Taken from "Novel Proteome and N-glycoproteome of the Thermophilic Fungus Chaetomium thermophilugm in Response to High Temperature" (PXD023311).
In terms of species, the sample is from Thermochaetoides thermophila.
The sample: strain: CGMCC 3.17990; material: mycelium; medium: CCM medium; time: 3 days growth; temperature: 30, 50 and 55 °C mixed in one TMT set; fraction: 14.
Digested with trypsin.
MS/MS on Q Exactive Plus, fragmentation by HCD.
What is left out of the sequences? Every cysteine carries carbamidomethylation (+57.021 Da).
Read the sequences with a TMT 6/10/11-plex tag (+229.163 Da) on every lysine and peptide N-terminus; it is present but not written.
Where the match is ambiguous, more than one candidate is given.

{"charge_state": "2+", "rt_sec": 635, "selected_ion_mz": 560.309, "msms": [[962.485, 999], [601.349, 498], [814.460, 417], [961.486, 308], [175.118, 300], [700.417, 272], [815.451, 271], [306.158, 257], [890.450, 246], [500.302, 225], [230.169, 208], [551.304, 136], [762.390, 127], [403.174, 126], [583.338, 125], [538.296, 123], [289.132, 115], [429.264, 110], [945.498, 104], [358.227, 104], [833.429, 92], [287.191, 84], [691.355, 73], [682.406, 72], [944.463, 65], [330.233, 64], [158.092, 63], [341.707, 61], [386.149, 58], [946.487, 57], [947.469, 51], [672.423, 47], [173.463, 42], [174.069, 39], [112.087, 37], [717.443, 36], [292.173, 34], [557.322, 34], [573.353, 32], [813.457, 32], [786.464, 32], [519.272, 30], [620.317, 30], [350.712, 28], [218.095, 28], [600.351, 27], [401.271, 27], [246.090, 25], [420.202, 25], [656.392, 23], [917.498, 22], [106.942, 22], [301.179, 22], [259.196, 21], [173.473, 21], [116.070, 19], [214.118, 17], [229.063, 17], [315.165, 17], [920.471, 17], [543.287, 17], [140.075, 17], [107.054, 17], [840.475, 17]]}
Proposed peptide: GAAATVNMR
Confidence: very strong
Modifications: only the fixed ones
Calculated monoisotopic mass: 1118.6069 Da
Share of listed intensity explained: 59%
Bonds covered: 8 of 8
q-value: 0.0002
Measured neutral mass: 1118.603 Da
Stretches of unproven order: none
Assignments:
- 175.118: y1
- 306.158: y2
- 420.202: y3
- 519.272: y4
- 620.317: y5
- 691.355: y6
- 762.390: y7
- 833.429: y8
- 287.191: b1
- 358.227: b2
- 429.264: b3
- 500.302: b4
- 601.349: b5
- 700.417: b6
- 814.460: b7
- 945.498: b8
- 158.092: y1-NH3
- 289.132: y2-NH3
- 403.174: y3-NH3
- 583.338: b5-H2O
- 682.406: b6-H2O
- 259.196: a1
- 330.233: a2
- 401.271: a3
- 573.353: a5
- 672.423: a6
- 786.464: a7
- 551.304: p-H2O^2+
- 214.118: internal VN
- 218.095: internal NM-CO
- 246.090: internal NM
- 315.165: internal TVN
- 112.087: Imm-R-NH3
- 230.169: intact tag